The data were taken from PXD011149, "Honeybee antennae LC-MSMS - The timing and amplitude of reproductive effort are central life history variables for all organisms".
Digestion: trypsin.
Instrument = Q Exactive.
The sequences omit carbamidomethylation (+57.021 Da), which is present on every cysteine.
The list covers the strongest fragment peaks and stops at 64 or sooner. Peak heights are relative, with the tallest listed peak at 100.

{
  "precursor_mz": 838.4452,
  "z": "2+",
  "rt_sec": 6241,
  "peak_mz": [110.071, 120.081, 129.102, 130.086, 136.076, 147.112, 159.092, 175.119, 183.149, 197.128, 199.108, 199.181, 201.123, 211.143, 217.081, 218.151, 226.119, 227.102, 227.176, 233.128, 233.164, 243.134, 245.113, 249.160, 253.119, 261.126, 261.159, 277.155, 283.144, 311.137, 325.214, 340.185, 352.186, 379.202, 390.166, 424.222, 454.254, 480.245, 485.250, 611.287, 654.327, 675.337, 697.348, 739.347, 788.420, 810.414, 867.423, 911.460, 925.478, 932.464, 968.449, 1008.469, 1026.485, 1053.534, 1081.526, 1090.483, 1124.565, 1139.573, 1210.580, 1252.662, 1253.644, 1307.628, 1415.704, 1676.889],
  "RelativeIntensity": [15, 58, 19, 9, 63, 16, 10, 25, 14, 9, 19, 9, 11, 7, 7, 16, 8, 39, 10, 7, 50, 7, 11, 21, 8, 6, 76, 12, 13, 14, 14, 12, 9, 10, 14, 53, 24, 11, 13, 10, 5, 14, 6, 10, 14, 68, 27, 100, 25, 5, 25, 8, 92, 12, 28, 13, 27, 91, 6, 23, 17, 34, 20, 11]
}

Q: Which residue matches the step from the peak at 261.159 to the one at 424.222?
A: A gap of 163.063 fits tyrosine (Y), residue mass 163.063.

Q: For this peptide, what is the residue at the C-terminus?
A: Arginine [R].

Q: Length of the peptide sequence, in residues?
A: Length: 13 residues.

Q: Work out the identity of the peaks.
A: 175.119 -> y1; 485.250 -> y3; 810.414 -> y6; 911.460 -> y7; 1026.485 -> y8; 1139.573 -> y9; 1252.662 -> y10; 1415.704 -> y11; 261.159 -> b2; 424.222 -> b3; 1008.469 -> y8-H2O; 233.164 -> a2; 197.128 -> internal PV; 199.108 -> internal TP; 199.181 -> internal LL-CO; 217.081 -> internal DT; 227.176 -> internal LL; 249.160 -> internal YL-CO; 277.155 -> internal YL; 283.144 -> internal FY-CO; 311.137 -> internal FY; 120.081 -> F immonium; 136.076 -> Y immonium

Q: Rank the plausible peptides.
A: LFYLLDTPVEYFR
ID confidence: 0.90

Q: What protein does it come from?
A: NADH dehydrogenase [ubiquinone] 1 beta subcomplex subunit 10 (552424, A0A7M7TG19), residues 15 to 27.

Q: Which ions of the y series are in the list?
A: y1, y3, y6, y7, y8, y9, y10 and y11.

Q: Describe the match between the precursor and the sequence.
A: The computed m/z is 838.4401; the error is therefore +6.0 ppm.